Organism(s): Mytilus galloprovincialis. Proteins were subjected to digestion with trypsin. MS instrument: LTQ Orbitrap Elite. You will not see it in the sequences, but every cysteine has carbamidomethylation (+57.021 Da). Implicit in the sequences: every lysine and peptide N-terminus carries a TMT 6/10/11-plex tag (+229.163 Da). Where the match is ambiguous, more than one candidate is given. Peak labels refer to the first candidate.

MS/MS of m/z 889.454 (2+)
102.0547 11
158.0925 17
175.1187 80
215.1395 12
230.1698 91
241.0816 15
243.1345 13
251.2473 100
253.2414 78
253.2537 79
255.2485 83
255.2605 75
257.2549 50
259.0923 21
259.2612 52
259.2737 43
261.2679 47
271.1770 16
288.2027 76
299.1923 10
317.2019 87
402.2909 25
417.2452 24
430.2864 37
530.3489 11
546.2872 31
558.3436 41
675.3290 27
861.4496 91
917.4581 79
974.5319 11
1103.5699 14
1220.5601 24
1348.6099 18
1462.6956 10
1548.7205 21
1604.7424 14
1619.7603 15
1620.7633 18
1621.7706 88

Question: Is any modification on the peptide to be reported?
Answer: No.

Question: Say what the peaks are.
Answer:
y1 +R	175.1187
y2 +L	288.2027
y3 +E	417.2452
y4 +E	546.2872
y5 +E	675.3290
y7 +LE	917.4581
y10 +STD	1220.5601
y11 +Q	1348.6099
b1 +S	317.2019
b2 +I	430.2864
b3 +Q	558.3436
b6 +STD	861.4496
b7 +L	974.5319
b8 +E	1103.5699
y1-NH3	158.0925
y2-NH3	271.1770
a2	402.2909
a3	530.3489
int. LE-CO	215.1395
int. EE-H2O	241.0816
int. LE	243.1345
int. EE	259.0923
imm. E	102.0547
intact tag	230.1698

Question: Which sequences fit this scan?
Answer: SIQSTDLEEEELR
Match probability: 99%

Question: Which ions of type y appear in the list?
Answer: y1, y2, y3, y4, y5, y7, y10 and y11.

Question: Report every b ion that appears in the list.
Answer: b1, b2, b3, b6, b7 and b8.

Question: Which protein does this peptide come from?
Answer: Protein PET100 homolog, mitochondrial (MGAL_10B004837, A0A8B6C9D4), residues 73 to 85.

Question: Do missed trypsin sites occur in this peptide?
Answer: It has none.